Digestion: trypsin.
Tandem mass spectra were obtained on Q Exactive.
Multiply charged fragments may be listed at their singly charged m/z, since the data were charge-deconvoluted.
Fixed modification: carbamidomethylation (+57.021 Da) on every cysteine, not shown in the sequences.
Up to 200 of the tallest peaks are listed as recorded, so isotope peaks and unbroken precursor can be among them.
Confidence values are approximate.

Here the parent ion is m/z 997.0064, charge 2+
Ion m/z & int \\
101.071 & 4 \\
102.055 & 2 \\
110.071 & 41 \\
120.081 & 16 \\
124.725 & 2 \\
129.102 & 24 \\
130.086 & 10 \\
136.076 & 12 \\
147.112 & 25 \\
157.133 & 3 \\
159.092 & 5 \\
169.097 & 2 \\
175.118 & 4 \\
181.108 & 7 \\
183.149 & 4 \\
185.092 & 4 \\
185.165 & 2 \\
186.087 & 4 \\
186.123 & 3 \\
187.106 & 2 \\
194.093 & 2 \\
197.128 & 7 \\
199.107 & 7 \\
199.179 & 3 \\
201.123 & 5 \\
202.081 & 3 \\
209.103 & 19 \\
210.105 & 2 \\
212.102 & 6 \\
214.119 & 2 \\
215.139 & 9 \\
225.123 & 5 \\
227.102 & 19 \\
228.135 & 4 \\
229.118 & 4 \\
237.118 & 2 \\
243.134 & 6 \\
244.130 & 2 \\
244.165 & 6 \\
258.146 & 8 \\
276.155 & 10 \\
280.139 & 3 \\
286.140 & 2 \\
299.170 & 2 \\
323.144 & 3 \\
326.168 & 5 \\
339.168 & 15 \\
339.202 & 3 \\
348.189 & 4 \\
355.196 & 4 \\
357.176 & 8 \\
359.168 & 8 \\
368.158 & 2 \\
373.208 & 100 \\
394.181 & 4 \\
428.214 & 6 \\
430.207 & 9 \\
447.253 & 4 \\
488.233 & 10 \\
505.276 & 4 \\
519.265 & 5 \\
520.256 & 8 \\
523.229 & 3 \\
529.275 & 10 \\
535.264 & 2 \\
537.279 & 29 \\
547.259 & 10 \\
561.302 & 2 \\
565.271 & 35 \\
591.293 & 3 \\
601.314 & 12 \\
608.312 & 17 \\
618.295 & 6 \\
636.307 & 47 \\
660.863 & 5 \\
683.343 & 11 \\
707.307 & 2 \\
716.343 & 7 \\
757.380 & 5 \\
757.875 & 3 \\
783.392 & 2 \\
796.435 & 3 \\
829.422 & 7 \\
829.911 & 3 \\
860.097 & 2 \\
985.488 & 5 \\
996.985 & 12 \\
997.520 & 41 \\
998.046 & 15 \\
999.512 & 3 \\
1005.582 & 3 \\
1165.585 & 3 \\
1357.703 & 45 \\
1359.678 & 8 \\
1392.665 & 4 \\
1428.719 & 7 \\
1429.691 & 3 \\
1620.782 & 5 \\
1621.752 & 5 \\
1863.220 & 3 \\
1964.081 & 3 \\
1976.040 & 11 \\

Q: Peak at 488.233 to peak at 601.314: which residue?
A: Taking the difference yields 113.081, in agreement with leucine or isoleucine (L/I), residue mass 113.084.

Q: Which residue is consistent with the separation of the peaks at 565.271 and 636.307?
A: The gap comes to 71.036. The residue that fits is alanine (A), residue mass 71.037.

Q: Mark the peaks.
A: 147.112 y1 +K | 276.155 y2 +E | 373.208 y3 +P | 488.233 y4 +D | 601.314 y5 +I | 716.343 y6 +D | 829.422 y7 +I | 999.512 y9 +AV | 1357.703 y12 +PNF | 1428.719 y13 +A | 783.392 y14^2 +H | 243.134 b2 +EI | 357.176 b3 +N | 428.214 b4 +A | 565.271 b5 +H | 636.307 b6 +A | 1392.665 b13 | 1620.782 b15 +ID | 129.102 y1-H2O | 130.086 y1-NH3 | 258.146 y2-H2O | 355.196 y3-H2O | 225.123 b2-H2O | 339.168 b3-H2O | 547.259 b5-H2O | 618.295 b6-H2O | 102.055 a1 | 215.139 a2 | 537.279 a5 | 608.312 a6 | 169.097 internal AP | 181.108 internal AH-CO | 186.087 internal NA | 199.107 internal PE-CO | 201.123 internal ID-CO | 209.103 internal AH | 212.102 internal PN | 227.102 internal PE | 228.135 internal IN | 229.118 internal ID | 280.139 internal AHA | 299.170 internal INA | 323.144 internal NAH | 326.168 internal IDP | 359.168 internal PNF | 394.181 internal NAHA | 430.207 internal APNF | 529.275 internal PNFAV | 110.071 immonium H | 120.081 immonium F | 210.105 internal AH+i

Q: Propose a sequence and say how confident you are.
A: EINAHAPNFAVIDIDPEK (confidence 99%)